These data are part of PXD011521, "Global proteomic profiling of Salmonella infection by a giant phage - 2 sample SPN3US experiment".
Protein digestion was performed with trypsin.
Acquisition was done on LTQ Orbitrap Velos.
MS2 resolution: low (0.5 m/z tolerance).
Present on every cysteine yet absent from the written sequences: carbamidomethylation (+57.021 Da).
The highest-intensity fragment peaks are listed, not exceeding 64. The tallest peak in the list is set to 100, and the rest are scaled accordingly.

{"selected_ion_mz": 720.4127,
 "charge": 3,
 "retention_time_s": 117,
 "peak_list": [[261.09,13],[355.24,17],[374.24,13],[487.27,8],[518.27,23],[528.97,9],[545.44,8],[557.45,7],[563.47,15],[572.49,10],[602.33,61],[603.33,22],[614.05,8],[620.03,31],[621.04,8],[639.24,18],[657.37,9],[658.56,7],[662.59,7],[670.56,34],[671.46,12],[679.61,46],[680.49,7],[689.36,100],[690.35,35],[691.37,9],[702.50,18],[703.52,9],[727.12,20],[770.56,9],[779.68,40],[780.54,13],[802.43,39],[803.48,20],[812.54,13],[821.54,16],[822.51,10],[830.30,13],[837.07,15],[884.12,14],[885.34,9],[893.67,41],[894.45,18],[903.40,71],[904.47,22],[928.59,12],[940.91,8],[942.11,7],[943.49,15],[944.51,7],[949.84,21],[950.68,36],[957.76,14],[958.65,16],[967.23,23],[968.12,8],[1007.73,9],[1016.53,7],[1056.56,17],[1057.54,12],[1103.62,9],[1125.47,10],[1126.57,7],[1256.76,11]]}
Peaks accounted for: 261.09 [y2], 374.24 [y3], 487.27 [y4], 602.33 [y5], 689.36 [y6], 802.43 [y7], 903.40 [y8], 1016.53 [y9], 1103.62 [y10], 821.54 [y15++], 967.23 [y17++], 355.24 [b3], 518.27 [b4], 702.50 [b6], 830.30 [b7], 943.49 [b8], 1056.56 [b9], 528.97 [b9++], 572.49 [b10++], 1256.76 [b11], 679.61 [b12++], 779.68 [b14++], 837.07 [b15++], 893.67 [b16++], 563.47 [b10-H2O++], 620.03 [b11-H2O++], 670.56 [b12-H2O++], 727.12 [b13-H2O++], 770.56 [b14-H2O++], 940.91 [b17-H2O++], 603.33 [y5 13C], 690.35 [y6 13C], 703.52 [b6 13C], 803.48 [y7 13C], 904.47 [y8 13C], 944.51 [b8 13C], 1057.54 [b9 13C]
Proposed peptides:
  LIQYPSQLLSLTISDIINK (confidence 99%)
Modified residues: none; Formula: C99H167N23O30; Monoisotopic mass: 2158.2249 Da; Precursor mass error: -4.0 ppm; Matched intensity: 73%; Bonds covered: 15 of 18; Neutral mass: 2158.216 Da